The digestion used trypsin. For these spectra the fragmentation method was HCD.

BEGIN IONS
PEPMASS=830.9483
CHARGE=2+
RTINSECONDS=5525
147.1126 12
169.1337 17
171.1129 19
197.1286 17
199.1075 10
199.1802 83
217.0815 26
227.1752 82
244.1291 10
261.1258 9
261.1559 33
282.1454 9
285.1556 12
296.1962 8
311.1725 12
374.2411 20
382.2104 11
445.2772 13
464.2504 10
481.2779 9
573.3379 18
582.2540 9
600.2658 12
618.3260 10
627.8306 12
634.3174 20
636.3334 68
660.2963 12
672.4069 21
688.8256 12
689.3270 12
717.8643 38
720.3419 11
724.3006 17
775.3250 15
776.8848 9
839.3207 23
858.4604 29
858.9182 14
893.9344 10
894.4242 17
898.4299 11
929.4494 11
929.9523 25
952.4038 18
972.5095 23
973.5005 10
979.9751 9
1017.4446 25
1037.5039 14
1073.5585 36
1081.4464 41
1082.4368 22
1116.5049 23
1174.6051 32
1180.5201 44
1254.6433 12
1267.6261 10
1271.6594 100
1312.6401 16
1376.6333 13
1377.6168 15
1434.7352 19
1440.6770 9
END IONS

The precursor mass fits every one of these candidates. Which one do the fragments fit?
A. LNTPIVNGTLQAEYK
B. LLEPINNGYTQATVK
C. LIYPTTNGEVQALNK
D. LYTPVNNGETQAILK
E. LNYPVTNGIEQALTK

C: LIYPTTNGEVQALNK. The counts of b and y ions that match are 2 for A, 4 for B, 15 for C, 1 for D and 2 for E.

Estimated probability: 0.99
Fragment assignments:
* 147.1126 = y1
* 261.1559 = y2
* 374.2411 = y3
* 445.2772 = y4
* 573.3379 = y5
* 672.4069 = y6
* 858.4604 = y8
* 972.5095 = y9
* 1073.5585 = y10
* 1174.6051 = y11
* 1271.6594 = y12
* 636.3334 = y12^2+
* 1434.7352 = y13
* 717.8643 = y13^2+
* 227.1752 = b2
* 244.1291 = y2-17
* 1254.6433 = y12-17
* 199.1802 = a2
* 199.1075 = int(PT)
* 261.1258 = int(YP)
* 600.2658 = int(PTTNGE)
Looks chimeric with: VANPVVELDGDEM(+15.99)TR, 2+, precursor 830.90. Ions: b2 171.1129, b3 285.1556, b4 382.2104, b5 481.2779, y7 839.3207, y8 952.4038, y9 1081.4464, y10 1180.5201, y12 1376.6333